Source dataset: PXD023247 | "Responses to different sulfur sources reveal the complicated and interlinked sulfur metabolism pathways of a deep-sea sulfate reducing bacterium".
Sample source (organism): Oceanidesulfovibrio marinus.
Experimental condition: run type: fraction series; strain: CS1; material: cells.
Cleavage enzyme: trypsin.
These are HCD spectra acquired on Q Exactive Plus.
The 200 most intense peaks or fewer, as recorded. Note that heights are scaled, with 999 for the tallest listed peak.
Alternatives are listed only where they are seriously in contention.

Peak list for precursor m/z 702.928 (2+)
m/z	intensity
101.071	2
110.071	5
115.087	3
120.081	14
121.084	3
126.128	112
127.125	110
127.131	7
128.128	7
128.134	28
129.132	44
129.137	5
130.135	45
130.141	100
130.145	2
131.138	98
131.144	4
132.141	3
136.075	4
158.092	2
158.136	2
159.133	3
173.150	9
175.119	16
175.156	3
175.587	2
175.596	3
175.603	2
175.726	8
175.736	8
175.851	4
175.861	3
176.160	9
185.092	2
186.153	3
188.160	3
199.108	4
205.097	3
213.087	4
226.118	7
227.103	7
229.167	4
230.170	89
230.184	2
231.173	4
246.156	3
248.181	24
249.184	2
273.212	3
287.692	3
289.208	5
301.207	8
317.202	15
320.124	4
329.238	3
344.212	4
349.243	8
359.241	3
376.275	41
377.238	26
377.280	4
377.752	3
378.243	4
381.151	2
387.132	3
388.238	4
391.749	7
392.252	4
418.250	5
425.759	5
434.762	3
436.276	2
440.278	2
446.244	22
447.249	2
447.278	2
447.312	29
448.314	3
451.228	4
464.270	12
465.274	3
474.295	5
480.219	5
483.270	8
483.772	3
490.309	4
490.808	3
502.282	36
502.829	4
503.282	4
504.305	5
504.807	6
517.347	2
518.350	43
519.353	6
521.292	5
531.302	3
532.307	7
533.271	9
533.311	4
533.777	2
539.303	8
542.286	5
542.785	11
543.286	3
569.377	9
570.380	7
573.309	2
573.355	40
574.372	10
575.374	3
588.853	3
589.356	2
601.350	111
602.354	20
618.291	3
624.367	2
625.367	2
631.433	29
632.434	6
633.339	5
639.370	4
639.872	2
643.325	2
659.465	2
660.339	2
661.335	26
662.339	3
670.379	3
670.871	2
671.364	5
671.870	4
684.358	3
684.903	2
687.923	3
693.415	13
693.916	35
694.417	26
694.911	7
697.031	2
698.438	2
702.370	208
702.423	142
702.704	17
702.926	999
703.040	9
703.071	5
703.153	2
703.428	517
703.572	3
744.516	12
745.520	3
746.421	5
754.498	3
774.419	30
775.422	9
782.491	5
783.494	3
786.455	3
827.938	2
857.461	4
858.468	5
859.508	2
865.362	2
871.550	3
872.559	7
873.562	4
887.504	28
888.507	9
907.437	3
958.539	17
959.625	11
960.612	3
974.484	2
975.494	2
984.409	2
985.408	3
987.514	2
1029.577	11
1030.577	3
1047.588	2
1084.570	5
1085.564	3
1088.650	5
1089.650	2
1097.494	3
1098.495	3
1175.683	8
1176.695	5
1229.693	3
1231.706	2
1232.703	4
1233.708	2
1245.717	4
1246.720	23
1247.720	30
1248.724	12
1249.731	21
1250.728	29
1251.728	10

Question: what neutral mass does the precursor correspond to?
The neutral mass is 1403.841 Da, from (m/z − 1.00728) × 2.

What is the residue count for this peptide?
Residues: 9.

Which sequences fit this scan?
(+229.16)-SESQLIAAK(+229.16)
How sure: secure

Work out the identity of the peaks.
702.926 [precursor(2+)], 126.128 [tag reporter], 127.125 [tag reporter], 130.141 [tag reporter], 131.138 [tag reporter], 230.170 [intact tag], 130.135 [tag reporter], 129.132 [tag reporter], 518.350 [y3], 376.275 [y1], 693.916 [precursor-18(2+)], 774.419 [b5], 447.312 [y2], 631.433 [y4], 128.134 [tag reporter], 887.504 [b6], 694.417 [precursor-18(2+)+i], 661.335 [b4], 446.244 [b2], 958.539 [b7], 317.202 [b1], 744.516 [y5], 1029.577 [b8], 775.422 [b5+i], 533.271 [b3], 888.507 [b6+i], 127.131 [tag reporter], 128.128 [tag reporter], 519.353 [y3+i], 632.434 [y4+i], 418.250 [a2], 633.339 [a4], 1088.650 [y8], 129.137 [tag reporter], 289.208 [a1], 746.421 [a5], 231.173 [intact tag+i], 377.280 [y1+i], 131.144 [tag reporter], 448.314 [y2+i], 132.141 [tag reporter+i], 662.339 [b4+i], 1030.577 [b8+i], 745.520 [y5+i], 859.508 [a6], 1089.650 [y8+i], 643.325 [b4-18], 101.071 [immonium Q], 447.249 [b2+i], 130.145 [tag reporter]

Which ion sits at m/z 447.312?
The peak at m/z 447.312 is the ion y2, which here means the last 2 residues (AK), charge 1+.

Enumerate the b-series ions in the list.
b1, b2, b3, b4, b5, b6, b7 and b8.